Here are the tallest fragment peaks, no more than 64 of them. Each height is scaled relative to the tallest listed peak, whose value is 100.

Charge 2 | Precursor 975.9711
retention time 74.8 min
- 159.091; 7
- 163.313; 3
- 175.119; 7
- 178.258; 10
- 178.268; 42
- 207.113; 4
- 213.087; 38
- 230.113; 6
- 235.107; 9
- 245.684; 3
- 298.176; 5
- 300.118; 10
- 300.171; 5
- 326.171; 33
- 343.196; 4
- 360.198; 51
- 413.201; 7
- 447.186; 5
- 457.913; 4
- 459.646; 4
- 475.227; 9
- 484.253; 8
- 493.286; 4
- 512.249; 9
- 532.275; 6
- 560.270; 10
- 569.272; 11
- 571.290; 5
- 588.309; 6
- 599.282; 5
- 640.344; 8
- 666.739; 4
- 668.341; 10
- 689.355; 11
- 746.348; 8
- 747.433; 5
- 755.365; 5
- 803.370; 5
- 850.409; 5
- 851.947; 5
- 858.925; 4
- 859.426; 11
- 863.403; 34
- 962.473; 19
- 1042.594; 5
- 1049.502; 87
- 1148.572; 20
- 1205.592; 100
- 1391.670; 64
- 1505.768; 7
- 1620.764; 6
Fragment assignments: 175.119 is y1, 360.198 is y3, 475.227 is y4, 588.309 is y5, 689.355 is y6, 863.403 is y7, 962.473 is y8, 1049.502 is y9, 1148.572 is y10, 1205.592 is y11, 1391.670 is y12, 858.925 is y15++, 235.107 is b2, 447.186 is b4, 560.270 is b5, 746.348 is b6, 803.370 is b7, 850.409 is y15-NH3++, 207.113 is a2, 532.275 is a5, 213.087 is int. PD, 300.118 is int. SPD, 300.171 is int. LW, 326.171 is int. PDL, 343.196 is int. GVSV, 413.201 is int. SPDL, 512.249 is int. PDLW, 569.272 is int. PDLWG, 668.341 is int. PDLWGV, 159.091 is W immonium
Rank 1: FSPDLWGVSVC[Propionamide]TIDGQR (fairly high)
Modifications: propionamide on C11
Monoisotopic mass: 1949.9305 Da
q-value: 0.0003
Neutral mass: 1949.928 Da
Residues whose order the peaks leave open: F1-S2, P3-D4, G15-Q16

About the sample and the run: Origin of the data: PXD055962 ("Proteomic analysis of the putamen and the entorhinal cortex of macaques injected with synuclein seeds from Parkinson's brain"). The enzyme used for digestion was trypsin. Tandem mass spectra were obtained on Orbitrap Fusion Lumos by means of HCD fragmentation.